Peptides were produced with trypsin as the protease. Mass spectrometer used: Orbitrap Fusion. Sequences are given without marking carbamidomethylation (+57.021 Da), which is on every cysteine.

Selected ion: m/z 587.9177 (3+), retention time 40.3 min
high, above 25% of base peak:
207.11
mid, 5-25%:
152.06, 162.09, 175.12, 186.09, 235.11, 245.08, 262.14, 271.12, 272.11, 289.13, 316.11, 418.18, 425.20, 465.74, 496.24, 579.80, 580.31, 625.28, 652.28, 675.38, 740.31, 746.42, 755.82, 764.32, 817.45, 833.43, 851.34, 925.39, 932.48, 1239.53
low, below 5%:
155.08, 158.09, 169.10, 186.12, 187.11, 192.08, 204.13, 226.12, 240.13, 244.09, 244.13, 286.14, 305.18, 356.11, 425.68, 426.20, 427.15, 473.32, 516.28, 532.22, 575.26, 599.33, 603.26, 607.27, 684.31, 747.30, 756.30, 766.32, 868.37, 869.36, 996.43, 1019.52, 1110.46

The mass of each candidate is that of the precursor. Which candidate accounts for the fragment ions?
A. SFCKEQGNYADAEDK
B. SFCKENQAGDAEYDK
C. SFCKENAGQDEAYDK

Candidate C.

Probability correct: 0.99
Annotated peaks: 207.11 (a2) | 740.31 (y6) | 262.14 (y2) | 425.20 (y3) | 496.24 (y4) | 235.11 (b2) | 625.28 (y5) | 925.39 (y8) | 289.13 (int(CK)) | 245.08 (int(DE)) | 755.82 (y13-17(2+)) | 1239.53 (y11) | 316.11 (int(DEA)) | 764.32 (y13(2+)) | 186.09 (int(NA)) | 851.34 (y7-17) | 652.28 (b5) | 418.18 (int(CKE)) | 607.27 (y5-18) | 868.37 (y7) | 1110.46 (y10) | 244.13 (y2-18) | 532.22 (int(CKEN)) | 244.09 (int(EN)) | 158.09 (int(NA-28)) | 766.32 (b6) | 425.68 (y7-18(2+)) | 684.31 (y12(2+)) | 996.43 (y9)
Likely interfering peptide: AAVDAASDKLGR [z=2] - 175.12 (y1) | 473.32 (y4) | 675.38 (y6) | 746.42 (y7) | 817.45 (y8) | 932.48 (y9)